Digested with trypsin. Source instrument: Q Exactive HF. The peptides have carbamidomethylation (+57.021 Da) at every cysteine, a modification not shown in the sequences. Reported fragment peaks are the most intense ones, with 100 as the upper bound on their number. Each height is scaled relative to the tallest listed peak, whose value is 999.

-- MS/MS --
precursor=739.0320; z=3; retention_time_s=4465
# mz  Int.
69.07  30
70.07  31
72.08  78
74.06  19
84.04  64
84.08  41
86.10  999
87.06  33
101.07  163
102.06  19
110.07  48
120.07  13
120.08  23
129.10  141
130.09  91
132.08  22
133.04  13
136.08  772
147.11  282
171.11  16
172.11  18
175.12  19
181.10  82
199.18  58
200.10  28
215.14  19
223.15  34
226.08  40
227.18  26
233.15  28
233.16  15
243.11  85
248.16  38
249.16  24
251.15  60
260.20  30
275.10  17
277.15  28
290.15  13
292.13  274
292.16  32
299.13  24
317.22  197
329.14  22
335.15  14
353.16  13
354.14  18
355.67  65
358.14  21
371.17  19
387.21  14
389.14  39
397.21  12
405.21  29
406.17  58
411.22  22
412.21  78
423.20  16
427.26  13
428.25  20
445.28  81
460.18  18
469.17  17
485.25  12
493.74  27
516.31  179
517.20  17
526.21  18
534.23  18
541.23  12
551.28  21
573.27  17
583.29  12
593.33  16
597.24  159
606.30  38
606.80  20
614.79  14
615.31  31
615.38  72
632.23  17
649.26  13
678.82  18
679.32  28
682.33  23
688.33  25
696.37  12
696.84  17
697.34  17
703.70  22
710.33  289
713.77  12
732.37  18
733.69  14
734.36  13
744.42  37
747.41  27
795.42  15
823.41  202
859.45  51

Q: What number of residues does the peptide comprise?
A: Peptide length = 19 residues.

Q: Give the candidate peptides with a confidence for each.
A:
  HIDCALIYQNQDEVAQGIK (99%)

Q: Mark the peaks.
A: 72.08 [imm(V)]; 74.06 [y1^2]; 84.04 [imm(E-H2O)]; 84.08 [imm(K-NH3)]; 86.10 [imm(L/I)]; 87.06 [imm(N)]; 101.07 [imm(Q)]; 102.06 [imm(E)]; 110.07 [imm(H)]; 129.10 [y1-H2O]; 130.09 [y1-NH3]; 133.04 [imm(C(cam))]; 136.08 [imm(Y)]; 147.11 [y1]; 171.11 [int. VA]; 172.11 [int. AQ-CO]; 199.18 [int. LI-CO]; 200.10 [int. AQ]; 223.15 [a2]; 227.18 [int. LI]; 243.11 [int. QN]; 249.16 [int. IY-CO]; 251.15 [b2]; 260.20 [y2]; 277.15 [int. IY]; 292.13 [int. YQ]; 299.13 [b5^2]; 317.22 [y3]; 355.67 [b6^2]; 358.14 [int. NQD]; 371.17 [int. QNQ]; 405.21 [int. IYQ]; 406.17 [int. YQN]; 412.21 [b7^2]; 427.26 [y4-H2O]; 428.25 [y4-NH3]; 445.28 [y4]; 460.18 [int. IDCA]; 485.25 [y9-H2O^2]; 493.74 [b8^2]; 516.31 [y5]; 526.21 [b4]; 534.23 [int. YQNQ]; 551.28 [y10^2]; 597.24 [b5]; 606.30 [y11-H2O^2]; 606.80 [y11-NH3^2]; 614.79 [b10^2]; 615.31 [y11^2]; 615.38 [y6]; 678.82 [b11^2]; 679.32 [b11^2 13C]; 682.33 [a6]; 688.33 [y12-NH3^2]; 696.84 [y12^2]; 697.34 [y12^2 13C]; 710.33 [b6]; 744.42 [y7]; 795.42 [a7]; 823.41 [b7]; 859.45 [y8]

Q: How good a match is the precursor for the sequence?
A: Calc. m/z 739.0319, error +0.1 ppm.

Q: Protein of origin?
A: Oxidoreductase (CNAG_03983, J9VH48), residues 44 to 62.

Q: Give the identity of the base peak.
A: At m/z 86.10: imm(L/I), corresponding to the immonium ion of leucine or isoleucine.

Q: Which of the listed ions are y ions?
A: y1, y2, y3, y4, y5, y6, y7, y8, y10, y11 and y12.